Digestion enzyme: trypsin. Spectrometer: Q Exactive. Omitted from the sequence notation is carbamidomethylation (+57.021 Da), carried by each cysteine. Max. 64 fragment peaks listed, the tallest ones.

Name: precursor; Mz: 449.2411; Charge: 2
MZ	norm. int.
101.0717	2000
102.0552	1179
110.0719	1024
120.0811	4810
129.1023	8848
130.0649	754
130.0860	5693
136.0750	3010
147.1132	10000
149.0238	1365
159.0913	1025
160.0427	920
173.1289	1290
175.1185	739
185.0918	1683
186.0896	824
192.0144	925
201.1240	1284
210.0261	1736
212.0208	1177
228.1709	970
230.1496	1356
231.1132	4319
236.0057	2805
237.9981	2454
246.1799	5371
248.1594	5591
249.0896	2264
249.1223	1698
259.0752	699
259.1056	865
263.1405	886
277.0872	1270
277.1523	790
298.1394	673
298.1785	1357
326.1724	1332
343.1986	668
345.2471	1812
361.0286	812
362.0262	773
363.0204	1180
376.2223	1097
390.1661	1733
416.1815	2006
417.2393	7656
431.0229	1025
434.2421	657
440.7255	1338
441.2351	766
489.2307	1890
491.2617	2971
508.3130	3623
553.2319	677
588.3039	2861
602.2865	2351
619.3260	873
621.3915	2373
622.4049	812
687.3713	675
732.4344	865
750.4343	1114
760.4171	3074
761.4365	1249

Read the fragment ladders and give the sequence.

Precursor m/z 449.2411 at 2+ works out to 896.468 Da neutral mass.

The y series is read from the C-terminus and starts from water plus a proton (19.018):
y1 147.1132: +128.0954 = K
y2 246.1799: +99.0667 = V
y3 345.2471: +99.0672 = V
y4 508.3130: +163.0659 = Y
y5 621.3915: +113.0785 = L/I
y6 750.4343: +129.0428 = a mass that would fit E
From the final y ion to the whole peptide (MH+): 147.04 = M(+15.99)

Here is the b series, read from the N-terminus and starting from a proton (1.007):
b2 277.0872: +276.0799 = a gap that could be E + M(+15.99)
b3 390.1661: +113.0789 = L/I
b4 553.2319: +163.0658 = Y
Between the last b ion and the whole peptide (MH+ - H2O): 326.23 = a gap that this step does not resolve

Together the steps give M(+15.99)(129.0428 Da)LYVVK, with each open stretch written as its mass. Each L may be isoleucine.

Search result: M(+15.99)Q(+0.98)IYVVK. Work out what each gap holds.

Q(+0.98) weighs 129.043, for the gap of 129.0428.
The whole peptide comes to 896.468 Da, against 896.468 measured.

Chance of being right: 0.99
What each peak is: 147.1132 (y1+ +K); 246.1799 (y2+ +V); 345.2471 (y3+ +V); 508.3130 (y4+ +Y); 621.3915 (y5+ +I); 750.4343 (y6+ +Q(+0.98)); 277.0872 (b2+ +M(+15.99)Q(+0.98)); 390.1661 (b3+ +I); 553.2319 (b4+ +Y); 129.1023 (y1-H2O+); 130.0860 (y1-NH3+); 228.1709 (y2-H2O+); 259.0752 (b2-H2O+); 489.2307 (b4-CH4SO+); 588.3039 (b5-CH4SO+); 687.3713 (b6-CH4SO+); 249.0896 (a2+); 417.2393 (p-CH4SO++); 440.7255 (p-NH3++); 376.2223 (internal IYV); 136.0750 (Y immonium)